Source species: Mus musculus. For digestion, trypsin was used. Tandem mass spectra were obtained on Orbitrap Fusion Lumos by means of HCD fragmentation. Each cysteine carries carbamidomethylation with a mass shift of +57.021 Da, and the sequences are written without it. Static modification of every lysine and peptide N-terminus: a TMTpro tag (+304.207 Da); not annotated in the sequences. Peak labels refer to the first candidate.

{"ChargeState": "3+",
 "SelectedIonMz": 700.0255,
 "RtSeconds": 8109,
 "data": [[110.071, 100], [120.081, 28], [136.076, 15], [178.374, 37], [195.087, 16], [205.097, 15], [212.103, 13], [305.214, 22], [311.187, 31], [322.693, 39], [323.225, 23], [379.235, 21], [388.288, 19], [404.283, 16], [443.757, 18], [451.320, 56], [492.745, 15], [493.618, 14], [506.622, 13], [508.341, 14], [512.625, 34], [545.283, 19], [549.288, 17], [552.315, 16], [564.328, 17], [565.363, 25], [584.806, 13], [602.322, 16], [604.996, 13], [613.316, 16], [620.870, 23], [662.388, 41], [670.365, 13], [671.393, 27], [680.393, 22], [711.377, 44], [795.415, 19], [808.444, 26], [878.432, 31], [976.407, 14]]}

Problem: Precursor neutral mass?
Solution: It comes to 2097.055 Da, via (m/z − 1.00728) × 3.

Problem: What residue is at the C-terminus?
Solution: That is leucine or isoleucine (L/I).

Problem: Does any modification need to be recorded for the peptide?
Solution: Yes, it is modified: phosphorylation on S3.

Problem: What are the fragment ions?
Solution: 110.071 immonium H; 120.081 immonium F; 305.214 whole tag; 322.693 b3-H3PO4++; 379.235 b4-H3PO4++; 443.757 b5-H3PO4++; 492.745 b5++; 549.288 b6++; 564.328 b8-H3PO4++; 584.806 b7++; 613.316 b8++; 620.870 b9-H3PO4++; 671.393 b10-H3PO4++; 711.377 b10-H2O++

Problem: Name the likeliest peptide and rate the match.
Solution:
#1 RNS[Phospho]IEIAGLTHGFEGL 99%

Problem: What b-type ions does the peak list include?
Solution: b5, b6, b7 and b8.

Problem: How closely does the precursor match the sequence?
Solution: The calculated m/z comes out at 700.0266, for an error of -1.6 ppm.

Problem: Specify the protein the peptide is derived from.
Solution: Tyrosine-protein phosphatase non-receptor type 21 (Ptpn21, Q62136), residues 635 to 650.

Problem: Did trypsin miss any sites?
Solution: Cleavage was missed after R1, for a total of 1.